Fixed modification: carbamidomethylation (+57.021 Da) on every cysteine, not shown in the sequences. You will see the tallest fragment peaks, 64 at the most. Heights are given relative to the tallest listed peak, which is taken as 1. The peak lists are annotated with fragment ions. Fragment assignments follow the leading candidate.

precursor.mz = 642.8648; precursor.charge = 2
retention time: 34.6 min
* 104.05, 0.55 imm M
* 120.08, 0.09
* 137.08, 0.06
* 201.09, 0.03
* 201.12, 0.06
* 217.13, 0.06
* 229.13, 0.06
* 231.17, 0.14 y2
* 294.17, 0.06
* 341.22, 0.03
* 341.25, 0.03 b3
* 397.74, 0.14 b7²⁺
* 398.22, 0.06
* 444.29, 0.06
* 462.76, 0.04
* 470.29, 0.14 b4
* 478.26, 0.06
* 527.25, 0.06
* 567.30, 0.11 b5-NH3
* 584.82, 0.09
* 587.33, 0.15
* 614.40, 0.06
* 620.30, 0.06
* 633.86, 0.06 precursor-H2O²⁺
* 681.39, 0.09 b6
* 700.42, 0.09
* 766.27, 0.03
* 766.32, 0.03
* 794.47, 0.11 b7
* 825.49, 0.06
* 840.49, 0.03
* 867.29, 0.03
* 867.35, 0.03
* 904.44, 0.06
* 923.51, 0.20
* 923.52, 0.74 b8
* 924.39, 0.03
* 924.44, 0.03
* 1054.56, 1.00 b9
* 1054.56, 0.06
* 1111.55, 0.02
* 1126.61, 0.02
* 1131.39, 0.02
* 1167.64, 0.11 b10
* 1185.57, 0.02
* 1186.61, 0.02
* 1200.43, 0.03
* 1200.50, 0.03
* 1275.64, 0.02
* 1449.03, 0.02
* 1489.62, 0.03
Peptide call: KIVENPLEMLV
Assignment confidence: almost certain
Alternatives: none found
PTMs: none
Molecular formula: C58H101N13O17S
Precursor mass error: -0.7 ppm
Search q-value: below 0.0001
Precursor neutral mass: 1283.715 Da
Order not fixed by the main ion series: K1-V3, N5-P6

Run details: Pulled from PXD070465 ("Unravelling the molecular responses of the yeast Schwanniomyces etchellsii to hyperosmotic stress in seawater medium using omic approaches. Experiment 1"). The proteins underwent trypsin digestion. Measured on TripleTOF 6600+.